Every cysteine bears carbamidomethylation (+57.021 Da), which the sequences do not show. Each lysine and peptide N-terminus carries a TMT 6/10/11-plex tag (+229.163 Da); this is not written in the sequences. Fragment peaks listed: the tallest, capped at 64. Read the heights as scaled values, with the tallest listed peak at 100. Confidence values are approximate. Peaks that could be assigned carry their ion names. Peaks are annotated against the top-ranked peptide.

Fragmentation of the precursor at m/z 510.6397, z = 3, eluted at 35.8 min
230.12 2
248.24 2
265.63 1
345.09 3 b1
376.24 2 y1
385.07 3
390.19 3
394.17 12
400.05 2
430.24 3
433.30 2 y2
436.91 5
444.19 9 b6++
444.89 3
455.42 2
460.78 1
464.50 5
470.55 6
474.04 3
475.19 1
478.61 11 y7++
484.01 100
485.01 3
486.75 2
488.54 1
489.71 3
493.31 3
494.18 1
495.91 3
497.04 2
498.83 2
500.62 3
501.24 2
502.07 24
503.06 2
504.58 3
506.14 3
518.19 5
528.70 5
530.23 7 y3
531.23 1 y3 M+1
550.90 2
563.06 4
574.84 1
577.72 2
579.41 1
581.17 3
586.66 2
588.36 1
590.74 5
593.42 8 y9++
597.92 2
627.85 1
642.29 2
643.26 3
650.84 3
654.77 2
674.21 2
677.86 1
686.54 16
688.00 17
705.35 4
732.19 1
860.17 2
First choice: DETVGRLPGK (90%)
Mods: only the fixed ones
Elemental formula: C61[13C]8H118N16[15N]2O20
Mass error: -0.4 ppm
Intensity explained: 13%
Bond coverage: 6 of 9
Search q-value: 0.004
Protein match: Protein XRP2 (Rp2, Q9EPK2)
Organism: Mus musculus
Neutral mass: 1528.897 Da
Residues whose order the peaks leave open: E2-T3, V4-R6

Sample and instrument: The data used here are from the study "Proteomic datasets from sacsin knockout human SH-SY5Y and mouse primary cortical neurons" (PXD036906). In terms of species, the sample is from Mus musculus. Peptides were generated by digestion with trypsin. Fragmentation type: CID. Low-resolution MS/MS; allow 0.5 m/z on fragment masses.